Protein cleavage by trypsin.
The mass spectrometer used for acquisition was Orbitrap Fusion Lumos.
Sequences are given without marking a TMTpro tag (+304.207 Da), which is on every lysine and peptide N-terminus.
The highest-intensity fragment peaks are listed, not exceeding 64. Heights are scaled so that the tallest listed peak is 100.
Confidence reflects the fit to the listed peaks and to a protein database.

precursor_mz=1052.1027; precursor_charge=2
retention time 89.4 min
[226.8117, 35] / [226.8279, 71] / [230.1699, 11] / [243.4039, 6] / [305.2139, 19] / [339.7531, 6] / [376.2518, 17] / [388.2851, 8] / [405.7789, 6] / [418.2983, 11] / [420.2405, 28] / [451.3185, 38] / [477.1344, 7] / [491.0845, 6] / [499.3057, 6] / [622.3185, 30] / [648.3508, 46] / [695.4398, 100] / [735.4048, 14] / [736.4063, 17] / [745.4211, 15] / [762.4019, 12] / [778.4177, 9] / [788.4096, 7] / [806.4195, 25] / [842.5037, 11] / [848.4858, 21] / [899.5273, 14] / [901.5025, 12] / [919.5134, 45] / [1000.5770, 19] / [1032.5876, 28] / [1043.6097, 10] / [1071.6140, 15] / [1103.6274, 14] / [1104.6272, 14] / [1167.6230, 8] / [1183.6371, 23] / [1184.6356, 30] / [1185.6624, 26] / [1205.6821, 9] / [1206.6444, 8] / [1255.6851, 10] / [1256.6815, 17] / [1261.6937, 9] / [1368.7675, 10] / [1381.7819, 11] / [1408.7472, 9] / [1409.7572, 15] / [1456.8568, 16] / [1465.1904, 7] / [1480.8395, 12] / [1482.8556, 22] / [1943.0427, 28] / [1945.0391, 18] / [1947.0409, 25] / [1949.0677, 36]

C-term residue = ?
K (lysine).

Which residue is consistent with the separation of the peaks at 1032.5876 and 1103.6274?
Observed 71.0398, residue mass 71.0371, matched to alanine (A).

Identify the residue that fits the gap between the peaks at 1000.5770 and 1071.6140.
Gap: 71.0370 | Match: alanine (A) | Residue mass: 71.0371

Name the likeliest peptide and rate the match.
- DLDGTILATGFPFK [99%]

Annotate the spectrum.
695.4398 -> y3 | 648.3508 -> b3 | 451.3185 -> y1 | 1032.5876 -> b7 | 420.2405 -> b1 | 806.4195 -> b5 | 1000.5770 -> y6 | 305.2139 -> tag ion | 1071.6140 -> y7 | 1104.6272 -> b8 isotope | 899.5273 -> y5 | 1103.6274 -> b8 | 842.5037 -> y4 | 1261.6937 -> b10 | 788.4096 -> b5-H2O
Likely interfering peptide: AMDLLAPGIGEIIGGSQR/2 at m/z 1051.58, with 622.3185 -> b3 | 735.4048 -> b4 | 848.4858 -> b5 | 1183.6371 -> y12 | 1480.8395 -> y15